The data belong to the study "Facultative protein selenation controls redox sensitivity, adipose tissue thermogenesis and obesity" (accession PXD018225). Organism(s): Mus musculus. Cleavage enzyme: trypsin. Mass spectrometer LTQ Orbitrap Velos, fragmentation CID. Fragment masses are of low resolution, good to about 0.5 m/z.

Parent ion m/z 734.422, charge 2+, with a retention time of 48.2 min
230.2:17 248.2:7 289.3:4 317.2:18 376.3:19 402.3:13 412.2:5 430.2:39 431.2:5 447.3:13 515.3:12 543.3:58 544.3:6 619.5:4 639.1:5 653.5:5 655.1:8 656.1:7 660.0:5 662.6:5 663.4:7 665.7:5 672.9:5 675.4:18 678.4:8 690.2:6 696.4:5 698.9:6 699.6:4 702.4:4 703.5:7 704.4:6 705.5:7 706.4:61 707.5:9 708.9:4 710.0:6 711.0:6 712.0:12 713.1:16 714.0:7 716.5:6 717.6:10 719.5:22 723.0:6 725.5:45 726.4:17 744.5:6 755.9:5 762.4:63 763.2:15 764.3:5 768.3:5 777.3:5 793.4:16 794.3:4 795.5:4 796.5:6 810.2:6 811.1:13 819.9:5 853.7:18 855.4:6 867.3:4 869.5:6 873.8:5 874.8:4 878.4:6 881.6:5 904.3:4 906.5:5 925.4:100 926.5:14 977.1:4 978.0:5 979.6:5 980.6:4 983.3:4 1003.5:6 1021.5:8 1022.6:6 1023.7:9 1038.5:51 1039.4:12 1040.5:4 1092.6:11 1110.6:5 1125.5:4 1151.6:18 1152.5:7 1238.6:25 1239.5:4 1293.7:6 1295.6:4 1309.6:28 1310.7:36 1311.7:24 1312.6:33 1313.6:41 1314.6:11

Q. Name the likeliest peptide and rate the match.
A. [TMT6plex]-SLLYSC[Nethylmaleimide]AK[TMT6plex] 0.99

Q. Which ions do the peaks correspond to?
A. 289.3 is a1, 317.2 is b1, 376.3 is y1, 402.3 is a2, 412.2 is b2-H2O, 430.2 is b2, 431.2 is b2 13C, 447.3 is y2, 515.3 is a3, 543.3 is b3, 544.3 is b3 13C, 675.4 is y3, 678.4 is a4, 706.4 is b4, 707.5 is b4 13C, 725.5 is parent-H2O++, 762.4 is y4, 763.2 is y4 13C, 793.4 is b5, 794.3 is b5 13C, 925.4 is y5, 926.5 is y5 13C, 1003.5 is b6-H2O, 1021.5 is b6, 1022.6 is b6 13C, 1038.5 is y6, 1039.4 is y6 13C, 1092.6 is b7, 1151.6 is y7, 1152.5 is y7 13C

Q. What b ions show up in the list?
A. b1, b2, b3, b4, b5, b6 and b7.

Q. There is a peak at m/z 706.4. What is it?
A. The signal at m/z 706.4 corresponds to b4, namely the first 4 residues (SLLY), charge 1+.

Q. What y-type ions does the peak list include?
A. y1, y2, y3, y4, y5, y6 and y7.